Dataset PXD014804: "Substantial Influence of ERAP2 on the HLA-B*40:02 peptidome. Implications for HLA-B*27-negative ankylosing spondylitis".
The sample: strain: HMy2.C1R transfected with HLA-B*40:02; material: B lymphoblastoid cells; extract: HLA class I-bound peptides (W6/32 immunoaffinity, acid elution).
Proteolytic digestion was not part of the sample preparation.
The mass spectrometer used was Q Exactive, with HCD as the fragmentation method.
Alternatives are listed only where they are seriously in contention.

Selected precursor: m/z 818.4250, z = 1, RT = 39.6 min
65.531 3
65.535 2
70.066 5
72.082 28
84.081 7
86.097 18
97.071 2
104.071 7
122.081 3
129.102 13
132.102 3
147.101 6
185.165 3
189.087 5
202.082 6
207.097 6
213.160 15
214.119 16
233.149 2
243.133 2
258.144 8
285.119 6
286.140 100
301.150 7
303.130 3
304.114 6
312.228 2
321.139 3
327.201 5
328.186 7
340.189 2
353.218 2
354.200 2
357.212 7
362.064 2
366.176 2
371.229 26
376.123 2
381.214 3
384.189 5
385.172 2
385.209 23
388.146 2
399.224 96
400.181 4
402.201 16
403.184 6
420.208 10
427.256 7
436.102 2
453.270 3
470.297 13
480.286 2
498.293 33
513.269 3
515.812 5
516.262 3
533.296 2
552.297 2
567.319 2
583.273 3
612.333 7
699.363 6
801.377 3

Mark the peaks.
{"207.097": "y2", "321.139": "y3", "420.208": "y4", "533.296": "y5", "286.140": "b3", "399.224": "b4", "498.293": "b5", "612.333": "b6", "699.363": "b7", "189.087": "y2-H2O", "303.130": "y3-H2O", "402.201": "y4-H2O", "403.184": "y4-NH3", "516.262": "y5-NH3", "381.214": "b4-H2O", "480.286": "b5-H2O", "258.144": "a3", "371.229": "a4", "470.297": "a5", "185.165": "int VI-CO", "202.082": "int NS", "213.160": "int VI", "214.119": "int VN", "301.150": "int VNS", "312.228": "int VIV", "327.201": "int IVN", "328.186": "int DVI", "427.256": "int DVIV", "72.082": "immonium V", "86.097": "immonium L/I"}

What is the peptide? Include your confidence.
1. ADVIVNST (prob. 0.99)

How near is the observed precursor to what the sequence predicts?
Using the theoretical m/z of 818.4254, one obtains an error of -0.5 ppm.

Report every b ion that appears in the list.
b3, b4, b5, b6 and b7.

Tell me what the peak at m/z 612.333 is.
The signal at m/z 612.333 is annotated b6: the first 6 residues (ADVIVN), charge 1+.